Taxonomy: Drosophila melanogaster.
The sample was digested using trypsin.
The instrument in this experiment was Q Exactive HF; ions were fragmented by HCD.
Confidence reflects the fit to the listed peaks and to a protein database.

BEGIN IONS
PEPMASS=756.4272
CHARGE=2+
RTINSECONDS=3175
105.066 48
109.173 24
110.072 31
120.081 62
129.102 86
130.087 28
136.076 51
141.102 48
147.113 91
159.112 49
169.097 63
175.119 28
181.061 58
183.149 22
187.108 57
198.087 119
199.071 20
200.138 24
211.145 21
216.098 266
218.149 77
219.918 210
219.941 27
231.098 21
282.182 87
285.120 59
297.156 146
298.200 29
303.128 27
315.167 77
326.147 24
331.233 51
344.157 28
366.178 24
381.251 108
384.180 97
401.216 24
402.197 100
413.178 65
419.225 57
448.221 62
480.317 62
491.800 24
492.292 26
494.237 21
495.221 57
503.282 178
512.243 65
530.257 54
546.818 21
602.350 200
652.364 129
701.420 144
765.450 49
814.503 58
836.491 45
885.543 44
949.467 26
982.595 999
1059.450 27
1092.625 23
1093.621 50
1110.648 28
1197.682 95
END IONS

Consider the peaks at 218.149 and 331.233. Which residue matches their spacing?
Between the peaks lies a gap of 113.084, matching leucine or isoleucine (L/I), for which the residue mass is 113.084.

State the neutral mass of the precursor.
1510.840 Da = 2 × (m/z − 1.00728).

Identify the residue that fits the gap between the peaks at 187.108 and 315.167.
The residue mass of glutamine (Q) is 128.059, which matches the gap of 128.059.

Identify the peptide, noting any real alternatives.
  VSQSQPALVVGDIAK [0.99]

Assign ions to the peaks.
129.102 [y1-H2O] | 130.087 [y1-NH3] | 147.113 [y1] | 159.112 [a2] | 169.097 [b2-H2O] | 187.108 [b2] | 198.087 [int. SQ-H2O] | 200.138 [y2-H2O] | 216.098 [int. SQ] | 218.149 [y2] | 282.182 [int. PAL] | 285.120 [int. SQS-H2O] | 297.156 [b3-H2O] | 303.128 [int. SQS] | 315.167 [b3] | 326.147 [int. QSQ-H2O] | 331.233 [y3] | 344.157 [int. QSQ] | 381.251 [int. PALV] | 402.197 [b4] | 480.317 [int. PALVV] | 491.800 [y10++] | 503.282 [y5] | 512.243 [b5-H2O] | 530.257 [b5] | 546.818 [y11-H2O++] | 602.350 [y6] | 701.420 [y7] | 814.503 [y8] | 885.543 [y9] | 982.595 [y10] | 1093.621 [y11-NH3] | 1110.648 [y11] | 1197.682 [y12]